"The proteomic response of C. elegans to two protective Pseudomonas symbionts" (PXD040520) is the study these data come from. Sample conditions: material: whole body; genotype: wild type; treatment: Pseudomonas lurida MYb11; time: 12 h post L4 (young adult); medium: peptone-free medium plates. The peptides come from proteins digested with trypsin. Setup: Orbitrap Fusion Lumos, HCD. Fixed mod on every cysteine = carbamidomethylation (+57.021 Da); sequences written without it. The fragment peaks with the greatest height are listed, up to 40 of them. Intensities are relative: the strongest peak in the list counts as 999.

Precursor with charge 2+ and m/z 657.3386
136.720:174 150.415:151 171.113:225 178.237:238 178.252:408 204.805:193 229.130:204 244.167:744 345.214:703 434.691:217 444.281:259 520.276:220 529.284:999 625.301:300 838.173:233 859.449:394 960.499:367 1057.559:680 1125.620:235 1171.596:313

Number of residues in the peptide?
The peptide has 14 residues.

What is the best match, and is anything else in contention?
AAGGPTDNSVVTPK
Assignment confidence: secure

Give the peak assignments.
y2 at 244.167; y3 at 345.214; y4 at 444.281; y8 at 859.449; y9 at 960.499; y10 at 1057.559; y10++ at 529.284; y12 at 1171.596; y10-H2O++ at 520.276

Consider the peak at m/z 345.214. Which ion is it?
mz=345.214; ion=y3; description=the last 3 residues (TPK), charge 1+

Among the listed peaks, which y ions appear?
y2, y3, y4, y8, y9, y10 and y12.

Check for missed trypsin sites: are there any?
No.